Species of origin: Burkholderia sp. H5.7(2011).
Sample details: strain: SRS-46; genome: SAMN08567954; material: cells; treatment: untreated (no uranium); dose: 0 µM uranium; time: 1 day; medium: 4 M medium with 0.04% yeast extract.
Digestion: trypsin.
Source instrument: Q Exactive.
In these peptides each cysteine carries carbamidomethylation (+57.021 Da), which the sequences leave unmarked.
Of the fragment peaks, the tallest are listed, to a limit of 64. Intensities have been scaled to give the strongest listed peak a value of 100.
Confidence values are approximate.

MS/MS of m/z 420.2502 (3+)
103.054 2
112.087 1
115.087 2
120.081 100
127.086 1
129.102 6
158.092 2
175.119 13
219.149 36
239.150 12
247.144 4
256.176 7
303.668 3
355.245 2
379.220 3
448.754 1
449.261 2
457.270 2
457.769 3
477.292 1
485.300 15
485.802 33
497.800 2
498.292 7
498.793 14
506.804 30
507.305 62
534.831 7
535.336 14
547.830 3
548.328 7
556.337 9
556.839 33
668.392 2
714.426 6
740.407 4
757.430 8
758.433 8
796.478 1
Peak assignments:
| m/z | ion |
|---|---|
| 175.119 | y1 +R |
| 757.430 | y7 |
| 379.220 | y7++ |
| 506.804 | y9++ +VR |
| 556.337 | y10++ +V |
| 247.144 | b2 +FV |
| 457.270 | b9++ |
| 158.092 | y1-NH3 |
| 740.407 | y7-NH3 |
| 497.800 | y9-H2O++ |
| 498.292 | y9-NH3++ |
| 547.830 | y10-NH3++ |
| 448.754 | b9-NH3++ |
| 219.149 | a2 |
| 256.176 | int. VR |
| 355.245 | int. VVR |
| 112.087 | immonium R-NH3 |
| 120.081 | immonium F |
Candidate: FVVRPGGTVK(+43.01)R - medium